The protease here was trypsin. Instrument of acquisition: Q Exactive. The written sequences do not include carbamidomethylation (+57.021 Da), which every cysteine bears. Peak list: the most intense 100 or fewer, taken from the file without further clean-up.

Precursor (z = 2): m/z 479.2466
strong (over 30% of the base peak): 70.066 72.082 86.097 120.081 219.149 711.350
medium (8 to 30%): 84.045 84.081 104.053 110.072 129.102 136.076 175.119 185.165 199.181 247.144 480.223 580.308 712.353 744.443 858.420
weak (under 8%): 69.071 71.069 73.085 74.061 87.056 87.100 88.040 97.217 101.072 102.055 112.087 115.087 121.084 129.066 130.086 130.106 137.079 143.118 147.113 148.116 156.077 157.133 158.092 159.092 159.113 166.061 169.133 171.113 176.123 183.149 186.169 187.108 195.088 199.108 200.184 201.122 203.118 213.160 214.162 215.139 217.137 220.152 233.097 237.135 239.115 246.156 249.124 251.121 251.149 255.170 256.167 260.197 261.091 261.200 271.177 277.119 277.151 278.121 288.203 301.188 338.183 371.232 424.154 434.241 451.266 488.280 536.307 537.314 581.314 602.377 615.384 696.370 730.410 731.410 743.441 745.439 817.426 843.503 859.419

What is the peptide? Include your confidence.
#1 VFMEYLR 99%

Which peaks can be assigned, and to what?
175.119 y1
288.203 y2
451.266 y3
580.308 y4
711.350 y5
858.420 y6
247.144 b2
158.092 y1-NH3
271.177 y2-NH3
434.241 y3-NH3
219.149 a2
233.097 internal-ME-CO
261.091 internal-ME
424.154 internal-MEY
72.082 imm. V
84.045 imm. E-H2O
86.097 imm. L/I
102.055 imm. E
104.053 imm. M
112.087 imm. R-NH3
120.081 imm. F
136.076 imm. Y
73.085 imm. V M+1
87.100 imm. L/I M+1
121.084 imm. F M+1
137.079 imm. Y M+1
176.123 y1 M+1
220.152 a2 M+1
581.314 y4 M+1
712.353 y5 M+1
859.419 y6 M+1

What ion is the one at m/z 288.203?
You are looking at y2 at m/z 288.203, which corresponds to the last 2 residues (LR), charge 1+.

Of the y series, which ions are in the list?
y1, y2, y3, y4, y5 and y6.